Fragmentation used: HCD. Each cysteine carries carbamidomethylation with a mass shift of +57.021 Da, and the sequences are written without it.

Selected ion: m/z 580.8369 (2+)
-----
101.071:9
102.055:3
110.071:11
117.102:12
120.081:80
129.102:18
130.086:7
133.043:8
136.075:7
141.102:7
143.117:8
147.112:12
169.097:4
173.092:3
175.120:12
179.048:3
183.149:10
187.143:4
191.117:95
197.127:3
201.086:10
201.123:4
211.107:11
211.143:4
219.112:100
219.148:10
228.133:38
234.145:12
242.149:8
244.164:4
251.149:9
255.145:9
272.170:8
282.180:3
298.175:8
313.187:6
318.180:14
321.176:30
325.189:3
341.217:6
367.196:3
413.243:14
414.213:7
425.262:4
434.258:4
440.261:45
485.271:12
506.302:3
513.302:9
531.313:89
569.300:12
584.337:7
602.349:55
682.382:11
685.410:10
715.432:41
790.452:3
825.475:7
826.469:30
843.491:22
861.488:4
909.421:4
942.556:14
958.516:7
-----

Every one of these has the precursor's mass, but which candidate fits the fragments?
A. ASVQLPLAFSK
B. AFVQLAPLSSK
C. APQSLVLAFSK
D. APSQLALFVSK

Answer: B

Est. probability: 99%
Annotation: [(219.11, "b2"), (191.12, "a2"), (531.31, "y5"), (120.08, "imm. F"), (602.35, "y6"), (715.43, "y7"), (228.13, "int. VQ"), (826.47, "y8-NH3"), (321.18, "y3"), (843.49, "y8"), (129.10, "y1-H2O"), (413.24, "y8-H2O²⁺"), (318.18, "b3"), (942.56, "y9"), (147.11, "y1"), (234.15, "y2"), (183.15, "int. PL-CO"), (513.30, "y5-H2O"), (101.07, "imm. Q"), (298.18, "int. PLS"), (242.15, "int. QL"), (584.34, "y6-H2O"), (141.10, "int. AP-CO"), (825.48, "y8-H2O"), (130.09, "y1-NH3"), (313.19, "int. QLA"), (341.22, "int. VQL"), (434.26, "y4"), (201.12, "int. LS"), (211.14, "int. PL"), (169.10, "int. AP"), (282.18, "int. LAP")]
Probable second peptide in the scan: IHYLDTTTLIEPAPR, charge 3, m/z 580.65; its peaks: y1 175.12, b2 251.15, y2 272.17, b3 414.21, y4 440.26, y5 569.30, y6 682.38